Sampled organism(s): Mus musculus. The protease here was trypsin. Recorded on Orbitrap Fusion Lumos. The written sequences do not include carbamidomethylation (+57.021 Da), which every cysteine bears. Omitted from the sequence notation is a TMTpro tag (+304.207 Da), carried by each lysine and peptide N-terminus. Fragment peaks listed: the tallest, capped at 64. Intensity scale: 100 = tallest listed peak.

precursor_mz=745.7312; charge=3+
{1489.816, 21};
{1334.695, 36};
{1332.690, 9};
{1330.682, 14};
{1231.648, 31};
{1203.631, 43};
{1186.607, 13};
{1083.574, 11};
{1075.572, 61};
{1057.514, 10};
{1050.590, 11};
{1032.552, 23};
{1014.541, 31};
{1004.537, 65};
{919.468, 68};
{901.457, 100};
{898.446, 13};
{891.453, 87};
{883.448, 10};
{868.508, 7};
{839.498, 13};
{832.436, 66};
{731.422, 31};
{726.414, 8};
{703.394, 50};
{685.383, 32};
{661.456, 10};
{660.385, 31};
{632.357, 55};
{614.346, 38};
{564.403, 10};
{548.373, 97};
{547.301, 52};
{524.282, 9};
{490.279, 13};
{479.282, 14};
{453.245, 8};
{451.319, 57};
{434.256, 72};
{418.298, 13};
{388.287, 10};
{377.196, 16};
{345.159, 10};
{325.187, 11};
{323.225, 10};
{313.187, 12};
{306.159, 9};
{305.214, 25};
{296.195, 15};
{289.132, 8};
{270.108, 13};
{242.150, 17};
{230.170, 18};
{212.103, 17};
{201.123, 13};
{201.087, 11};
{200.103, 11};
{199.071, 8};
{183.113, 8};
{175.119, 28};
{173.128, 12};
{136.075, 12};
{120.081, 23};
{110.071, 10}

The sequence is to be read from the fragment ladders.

The precursor ion (m/z 745.7312, charge 3+) has a neutral mass of 2234.172 Da.

Start at 19.018 (water plus a proton) and follow the y series from the C-terminus:
y1 175.119: +156.101 = R
y2 306.159: +131.040 = M
y3 377.196: +71.037 = A
y4 490.279: +113.083 = L/I
y5 547.301: +57.022 = G
y6 660.385: +113.084 = L/I
y7 731.422: +71.037 = A
y8 891.453: +160.031 = C(+57.02)
y9 1004.537: +113.084 = L/I
y10 1075.572: +71.035 = A
y11 1203.631: +128.059 = Q
MH+ - last y ion: 1031.55 = unidentified residues

b ions, from the N-terminus, starting at a proton (1.007):
b1 434.256: +433.249 = E with the terminal +304.21
b3 632.357: +198.101 = tentatively P + T, order unknown
b4 703.394: +71.037 = A
b5 832.436: +129.042 = E
b6 919.468: +87.032 = S
b7 1032.552: +113.084 = L/I
b9 1231.648: +199.096 = tentatively A + Q, order unknown

So far the sequence reads E[198.101 Da]AESLQALCALGLAMR, with masses in place of the unread parts. L stands for leucine or isoleucine, which have the same mass.

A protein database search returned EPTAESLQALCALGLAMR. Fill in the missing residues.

198.101 Da is PT, whose residues add up to 198.100.
Calculated mass 2234.172 Da; observed 2234.172 Da.

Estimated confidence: 0.99
Fragment ions: 173.128 internal-SL-CO | 175.119 y1 | 183.113 internal-SL-H2O | 200.103 internal-QA | 201.087 internal-AE | 201.123 internal-SL | 242.150 internal-LQ | 289.132 y2-NH3 | 305.214 cleaved tag | 306.159 y2 | 313.187 internal-LQA | 345.159 internal-ALC | 377.196 y3 | 434.256 b1 | 490.279 y4 | 547.301 y5 | 614.346 b3-H2O | 632.357 b3 | 660.385 y6 | 685.383 b4-H2O | 703.394 b4 | 731.422 y7 | 832.436 b5 | 891.453 y8 | 919.468 b6 | 1004.537 y9 | 1014.541 b7-H2O | 1032.552 b7 | 1075.572 y10 | 1186.607 y11-NH3 | 1203.631 y11 | 1231.648 b9